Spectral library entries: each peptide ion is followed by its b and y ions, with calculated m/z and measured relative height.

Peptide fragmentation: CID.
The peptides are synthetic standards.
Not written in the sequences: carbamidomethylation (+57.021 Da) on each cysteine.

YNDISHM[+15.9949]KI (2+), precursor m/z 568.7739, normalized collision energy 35
260.197 5 y2
278.114 18 b2
316.165 2 y5++
393.140 37 b3
407.232 18 y3
430.221 11 y7++
439.179 2 b7++
487.242 13 y8++
503.227 100 b8++
506.225 9 b4
544.291 12 y4
593.257 3 b5
631.323 31 y5
730.315 11 b6
744.407 17 y6
859.434 26 y7
877.351 9 b7
973.477 2 y8
1005.446 5 b8

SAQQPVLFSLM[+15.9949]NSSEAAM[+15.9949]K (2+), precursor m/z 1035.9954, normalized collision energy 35
365.185 2 y3
415.194 12 b4
436.222 10 y4
512.246 6 b5
557.249 1 y10++
565.265 5 y5
611.315 13 b6
652.297 5 y6
674.300 3 y12++
724.399 27 b7
730.842 5 y13++
739.329 10 y7
780.376 6 y14++
828.902 30 y15++
853.372 30 y8
871.467 37 b8
892.932 7 y16++
956.961 28 y17++
958.499 12 b9
992.479 6 y18++
1000.407 21 y9
1071.583 5 b10
1113.491 29 y10
1200.524 100 y11
1218.619 11 b11
1332.662 6 b12
1347.592 81 y12
1419.694 5 b13
1460.676 59 y13
1559.744 2 y14
1635.768 15 b15
1656.797 91 y15
1706.805 12 b16
1777.843 7 b17

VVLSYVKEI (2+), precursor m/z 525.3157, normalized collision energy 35
199.144 35 b2
261.145 5 y2
312.228 14 b3
389.239 15 y3
399.260 9 b4
426.247 20 y7++
459.768 19 b8++
475.781 3 y8++
488.308 23 y4
562.324 9 b5
651.371 21 y5
661.392 15 b6
738.403 44 y6
789.487 12 b7
851.487 100 y7
918.529 32 b8
950.556 2 y8

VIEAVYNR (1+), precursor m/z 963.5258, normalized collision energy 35
342.202 4 b3
413.239 20 b4
452.225 3 y3
512.308 10 b5
551.294 3 y4
622.331 100 y5
675.371 3 b6
751.373 4 y6
789.414 1 b7
864.457 2 y7

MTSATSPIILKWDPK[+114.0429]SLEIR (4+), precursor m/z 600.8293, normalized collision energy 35
233.095 5 b2
288.203 3 y2
417.246 1 y3
430.253 1 y6++
478.780 30 y7++
530.330 2 y4
536.293 1 y8++
572.326 2 b11++
608.024 4 y14+++
617.362 6 y5
629.333 1 y9++
637.035 6 y15+++
665.365 2 b12++
670.718 15 y16+++
693.380 2 y10++
694.397 5 y17+++
705.038 3 b18+++
723.407 100 y18+++
749.922 4 y11++
757.090 28 y19+++
771.405 2 b14++
806.464 7 y12++
911.533 7 y14++
955.049 2 y15++
956.552 2 y7
1005.573 2 y16++

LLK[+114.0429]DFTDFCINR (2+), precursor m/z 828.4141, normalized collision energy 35
289.162 8 y2
402.246 10 y3
463.213 2 y7++
469.313 40 b3
536.748 1 y8++
547.779 1 b8++
562.277 33 y4
584.340 13 b4
627.795 2 b9++
684.337 3 b10++
709.345 49 y5
715.330 100 y10++
731.409 16 b5
771.872 32 y11++
925.420 33 y7
947.483 18 b7
1072.488 37 y8
1094.552 14 b8
1187.515 66 y9
1254.582 8 b9
1367.666 12 b10
1429.653 6 y10
1481.709 7 b11

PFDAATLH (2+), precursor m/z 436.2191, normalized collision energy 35
156.077 22 y1
245.128 26 b2
269.161 5 y2
360.155 23 b3
370.208 7 y3
441.246 5 y4
502.230 5 b5
512.283 20 y5
603.277 4 b6
627.310 100 y6
716.361 5 b7
774.378 26 y7

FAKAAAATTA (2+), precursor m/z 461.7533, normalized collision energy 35
191.103 52 y2
219.113 12 b2
292.150 27 y3
347.208 15 b3
363.187 10 y4
366.706 8 b8++
417.229 60 b9++
434.225 22 y5
489.282 38 b5
505.262 2 y6
560.319 38 b6
576.299 8 y7
631.356 80 b7
704.394 27 y8
732.404 100 b8
833.452 5 b9